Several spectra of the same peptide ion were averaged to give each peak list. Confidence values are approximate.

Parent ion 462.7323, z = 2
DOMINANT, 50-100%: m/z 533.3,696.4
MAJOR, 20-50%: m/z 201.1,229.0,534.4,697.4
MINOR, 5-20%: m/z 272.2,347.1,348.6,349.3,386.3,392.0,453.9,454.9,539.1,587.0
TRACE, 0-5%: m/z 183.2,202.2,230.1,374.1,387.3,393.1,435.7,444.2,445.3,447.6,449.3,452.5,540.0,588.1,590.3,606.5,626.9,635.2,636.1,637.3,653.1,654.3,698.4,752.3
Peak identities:
a2 201.1
b2 229.0
y2 272.2
y5²⁺ 348.6
b3-H2O 374.1
y3 386.3
y3+i 387.3
b3 392.0
b3+i 393.1
precursor-H2O²⁺ 453.9
y4 533.3
y4+i 534.4
b4 539.1
b4+i 540.0
b5-H2O 635.2
b5 653.1
y5 696.4
y5+i 697.4
Putative peptide: DLYFNPR - probable
Order taken from the database: D1-L2, P6-R7

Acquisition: Sample species: Escherichia coli. Fragmented by CID. Fragments were measured at unit resolution, so match them within 0.5 m/z.